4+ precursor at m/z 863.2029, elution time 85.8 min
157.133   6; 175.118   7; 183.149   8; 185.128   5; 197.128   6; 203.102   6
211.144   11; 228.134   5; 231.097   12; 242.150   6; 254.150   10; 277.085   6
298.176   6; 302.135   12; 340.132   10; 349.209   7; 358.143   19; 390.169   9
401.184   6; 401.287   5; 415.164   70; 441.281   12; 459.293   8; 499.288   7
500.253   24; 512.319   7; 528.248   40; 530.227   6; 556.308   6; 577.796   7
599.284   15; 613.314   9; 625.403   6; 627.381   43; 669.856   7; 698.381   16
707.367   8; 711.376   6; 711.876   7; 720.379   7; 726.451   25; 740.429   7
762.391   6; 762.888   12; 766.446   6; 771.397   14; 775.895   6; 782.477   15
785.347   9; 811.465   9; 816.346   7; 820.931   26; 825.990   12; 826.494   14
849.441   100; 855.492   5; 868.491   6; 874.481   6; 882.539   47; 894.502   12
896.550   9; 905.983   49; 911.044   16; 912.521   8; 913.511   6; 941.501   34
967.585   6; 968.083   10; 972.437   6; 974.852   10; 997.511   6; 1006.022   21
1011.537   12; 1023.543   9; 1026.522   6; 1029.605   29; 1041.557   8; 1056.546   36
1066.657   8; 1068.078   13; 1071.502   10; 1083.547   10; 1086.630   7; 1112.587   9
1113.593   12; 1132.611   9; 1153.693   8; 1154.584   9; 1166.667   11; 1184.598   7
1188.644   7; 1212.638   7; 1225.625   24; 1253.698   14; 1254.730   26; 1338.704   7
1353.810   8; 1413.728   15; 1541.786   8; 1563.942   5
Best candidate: C(+39.99)TLGIADAKLGAAITEAIGVQC(+57.02)SHFGVVPEILR - 70%; alternatively something else - 30%
What each peak is: {"y15++": 849.44, "b4+": 415.16, "y16++": 905.98, "y8+": 882.54, "y5+": 627.38, "b5+": 528.25, "y19++": 1056.55, "y17++": 941.50, "y9+": 1029.61, "y14++": 820.93, "y6+": 726.45, "a5+": 500.25, "b13+": 1225.63, "y18++": 1006.02, "b3+": 358.14, "b6+": 599.28, "y12+": 1413.73, "y13++": 771.40, "y11+": 1253.70, "int. TE": 231.10, "int. TEA": 302.14, "y13-NH3++": 762.89, "y10+": 1166.67, "b3-H2O+": 340.13, "y28+++": 974.85, "b11+": 1083.55, "b13++": 613.31, "b12+": 1154.58, "b8+": 785.35, "y12++": 707.37, "y13+": 1541.79, "b15++": 720.38, "b14+": 1338.70, "b12++": 577.80, "y23++": 1212.64, "b15-H2O++ isotope": 711.88, "y1+": 175.12, "y4-H2O+": 512.32, "b14++": 669.86, "y18-NH3++": 997.51, "y13-H2O++": 762.39, "b10+": 1026.52, "int. TE-CO": 203.10, "b15-H2O++": 711.38, "int. IA-CO": 157.13, "int. GIA": 242.15, "int. VP": 197.13, "b16-H2O++": 775.90, "y3+": 401.29, "int. IA": 185.13, "int. VQ": 228.13}

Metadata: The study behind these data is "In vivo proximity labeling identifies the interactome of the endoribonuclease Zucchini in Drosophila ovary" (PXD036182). The analysed material came from Drosophila melanogaster. Ovaries lysed in SDS, acetone precipitated, urea denatured, reduced, alkylated, trypsin digested; biotinylated peptides enriched on streptavidin beads and eluted with acetonitrile/TFA; label-free LC-MS/MS on Orbitrap Eclipse. Experimental condition: material: ovary; genotype: transgenic Zucchini-TurboID; treatment: bait: Zucchini-TurboID; extract: streptavidin-enriched biotinylated peptides. Protease used: trypsin. Fragmentation: HCD; instrument: Orbitrap Eclipse.